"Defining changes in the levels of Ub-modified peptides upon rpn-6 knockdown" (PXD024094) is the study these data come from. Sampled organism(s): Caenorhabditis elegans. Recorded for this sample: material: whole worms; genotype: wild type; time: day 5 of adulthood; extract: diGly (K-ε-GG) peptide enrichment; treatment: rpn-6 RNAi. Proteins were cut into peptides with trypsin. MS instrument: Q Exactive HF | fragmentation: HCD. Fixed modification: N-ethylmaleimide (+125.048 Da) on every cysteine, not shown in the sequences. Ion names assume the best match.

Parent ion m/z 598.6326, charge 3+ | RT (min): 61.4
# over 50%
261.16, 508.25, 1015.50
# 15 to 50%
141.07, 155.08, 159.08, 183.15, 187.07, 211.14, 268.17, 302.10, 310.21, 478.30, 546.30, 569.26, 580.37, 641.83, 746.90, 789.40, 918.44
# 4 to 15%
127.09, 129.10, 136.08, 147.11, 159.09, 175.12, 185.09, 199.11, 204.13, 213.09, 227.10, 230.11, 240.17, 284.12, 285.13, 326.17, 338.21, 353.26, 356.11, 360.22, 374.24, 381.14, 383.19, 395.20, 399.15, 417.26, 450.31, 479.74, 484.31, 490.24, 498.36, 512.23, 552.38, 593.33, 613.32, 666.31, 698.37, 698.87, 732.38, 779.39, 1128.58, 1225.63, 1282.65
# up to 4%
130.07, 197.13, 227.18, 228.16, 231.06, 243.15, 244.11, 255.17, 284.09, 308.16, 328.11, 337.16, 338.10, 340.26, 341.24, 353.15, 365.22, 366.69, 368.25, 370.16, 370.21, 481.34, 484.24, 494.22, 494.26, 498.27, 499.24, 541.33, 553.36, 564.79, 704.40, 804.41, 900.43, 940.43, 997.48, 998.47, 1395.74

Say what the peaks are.
1015.50 = y7; 508.25 = y7 2+; 789.40 = y5; 211.14 = internal PL; 187.07 = b2; 746.90 = y12 2+; 183.15 = internal PL-CO; 302.10 = b3; 268.17 = internal PLG; 641.83 = y10 2+; 569.26 = b6; 546.30 = y3; 918.44 = y6; 155.08 = internal GP; 159.08 = a2; 478.30 = internal PLGPL; 417.26 = y2; 1282.65 = y10; 227.10 = internal PE; 732.38 = y4; 199.11 = internal PE-CO; 1225.63 = y9; 613.32 = y9 2+; 399.15 = b4; 159.09 = Imm-W; 779.39 = b8; 213.09 = internal DP; 383.19 = internal DPLG; 175.12 = y1; 284.12 = internal PEG; 127.09 = internal GP-CO; 185.09 = internal DP-CO; 698.87 = y11 2+ 13C; 1128.58 = y8; 326.17 = internal DPL; 698.37 = y11 2+; 395.20 = y5 2+; 666.31 = b7; 381.14 = b4-H2O; 512.23 = b5; 231.06 = internal DD; 900.43 = y6-H2O; 484.24 = a5; 499.24 = y7-H2O 2+; 284.09 = b3-H2O; 365.22 = internal PLGP; 498.27 = y12 3+; 366.69 = y4 2+; 804.41 = y13 2+; 998.47 = y7-NH3; 564.79 = y8 2+; 244.11 = internal GW; 328.11 = internal DDP; 494.26 = internal PLPEG; 494.22 = b5-H2O; 997.48 = y7-H2O; 1395.74 = y11

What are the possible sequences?
* ADDPLGPLPEGWEK(+114.04)R - 0.99